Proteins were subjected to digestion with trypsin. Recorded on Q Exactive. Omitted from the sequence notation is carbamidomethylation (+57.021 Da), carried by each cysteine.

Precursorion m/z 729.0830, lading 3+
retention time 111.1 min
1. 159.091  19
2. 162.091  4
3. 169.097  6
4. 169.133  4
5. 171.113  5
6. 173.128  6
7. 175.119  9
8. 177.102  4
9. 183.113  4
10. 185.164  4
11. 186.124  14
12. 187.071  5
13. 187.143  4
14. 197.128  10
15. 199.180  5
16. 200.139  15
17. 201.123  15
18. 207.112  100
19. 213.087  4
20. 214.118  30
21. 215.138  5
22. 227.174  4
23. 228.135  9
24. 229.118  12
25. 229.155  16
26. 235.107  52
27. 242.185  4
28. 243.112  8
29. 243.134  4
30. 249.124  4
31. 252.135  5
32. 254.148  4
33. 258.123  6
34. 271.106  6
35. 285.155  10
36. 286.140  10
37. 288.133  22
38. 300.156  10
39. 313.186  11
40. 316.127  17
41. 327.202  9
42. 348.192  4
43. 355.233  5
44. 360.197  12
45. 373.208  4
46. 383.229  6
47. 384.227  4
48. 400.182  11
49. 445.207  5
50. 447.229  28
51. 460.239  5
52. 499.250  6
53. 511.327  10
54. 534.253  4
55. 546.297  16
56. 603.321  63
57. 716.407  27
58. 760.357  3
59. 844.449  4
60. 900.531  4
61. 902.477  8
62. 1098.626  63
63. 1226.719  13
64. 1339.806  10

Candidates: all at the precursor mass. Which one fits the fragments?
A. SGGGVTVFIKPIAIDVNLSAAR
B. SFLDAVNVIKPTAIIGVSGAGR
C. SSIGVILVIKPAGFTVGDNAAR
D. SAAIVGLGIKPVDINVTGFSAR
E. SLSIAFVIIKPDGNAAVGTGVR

Option B.

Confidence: confident
Matched peaks:
  171.113 int. AV
  175.119 y1
  186.124 int. VN-CO
  187.071 int. DA
  199.180 int. II-CO
  201.123 int. LD-CO
  207.112 a2
  214.118 int. VN
  227.174 int. II
  229.118 int. LD
  235.107 b2
  242.185 int. IK
  285.155 int. AVN
  286.140 int. DAV
  300.156 int. LDA
  313.186 int. VNV
  327.202 int. NVI
  348.192 b3
  355.233 int. AIIG
  360.197 y4
  383.229 int. PTAI
  384.227 int. AVNV
  400.182 int. DAVN
  445.207 b4-H2O
  447.229 y5
  534.253 b5
  546.297 y6
  603.321 y7
  716.407 y8
  900.531 y10
  1098.626 y12
  1226.719 y13
  1339.806 y14